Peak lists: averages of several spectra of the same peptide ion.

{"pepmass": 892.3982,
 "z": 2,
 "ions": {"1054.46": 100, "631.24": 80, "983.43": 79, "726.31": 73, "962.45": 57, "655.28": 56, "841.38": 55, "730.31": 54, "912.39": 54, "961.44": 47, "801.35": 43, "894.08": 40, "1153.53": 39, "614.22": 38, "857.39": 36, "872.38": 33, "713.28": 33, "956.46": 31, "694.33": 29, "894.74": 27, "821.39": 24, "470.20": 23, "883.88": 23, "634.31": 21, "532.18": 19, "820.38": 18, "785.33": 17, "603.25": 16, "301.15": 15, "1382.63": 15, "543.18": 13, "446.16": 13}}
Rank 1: VDAC[Carbamidomethyl]NAVAAWAGQYC[Carbamidomethyl]K (prob. 99%)
Modified residues: carbamidomethylation on C4 and carbamidomethylation on C15
Elemental formula: C76H114N22O24S2
Calculated mass: 1782.7818 Da
Matched intensity: 63%
Cleavages seen: 8 of 15
Interpreted peaks: 446.16: b4+, 470.20: y3+, 543.18: b5-NH3+, 603.25: a6+, 614.22: b6-NH3+, 631.24: b6+, 655.28: y5+, 713.28: b7-NH3+, 726.31: y6+, 730.31: b7+, 801.35: b8+, 872.38: b9+, 883.88: precursor-NH3++, 912.39: y7+, 983.43: y8+, 1054.46: y9+, 1153.53: y10+

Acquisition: The sample under study is from Zea mays. The fragments were produced by CID.